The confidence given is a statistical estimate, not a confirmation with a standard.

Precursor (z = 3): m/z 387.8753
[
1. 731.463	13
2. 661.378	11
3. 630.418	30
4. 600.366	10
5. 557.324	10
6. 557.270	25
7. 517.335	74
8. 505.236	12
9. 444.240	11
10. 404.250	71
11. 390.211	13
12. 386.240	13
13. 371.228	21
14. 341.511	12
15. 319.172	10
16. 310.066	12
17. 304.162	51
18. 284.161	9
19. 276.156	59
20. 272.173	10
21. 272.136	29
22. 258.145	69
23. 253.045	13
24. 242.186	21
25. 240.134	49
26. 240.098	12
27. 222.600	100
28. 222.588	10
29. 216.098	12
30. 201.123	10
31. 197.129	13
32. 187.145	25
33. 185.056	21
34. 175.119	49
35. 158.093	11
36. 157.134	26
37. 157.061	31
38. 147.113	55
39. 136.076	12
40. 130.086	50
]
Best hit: NSDNTLIKEK
How sure: secure, 99%
Could also be: none found
Mods: none | Chemical formula: C48H84N14O19 | Calculated monoisotopic mass: 1160.6037 Da | Precursor mass error: +0.3 ppm | Intensity explained: 47% | Backbone bonds with an ion: 6 of 9 | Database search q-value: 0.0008
Fragment assignments:
130.086 → y1-NH3
147.113 → y1
185.056 → b2-NH3
216.098 → NT internal
242.186 → IK internal
258.145 → y2-H2O
276.156 → y2
371.228 → IKE internal
386.240 → y3-H2O
404.250 → y3
517.335 → y4
630.418 → y5
731.463 → y6

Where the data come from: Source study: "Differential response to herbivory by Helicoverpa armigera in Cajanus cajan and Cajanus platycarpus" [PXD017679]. Sample species: Cajanus cajan. Recorded for this sample: material: leaf. Protein cleavage by trypsin. The data come from Q Exactive HF.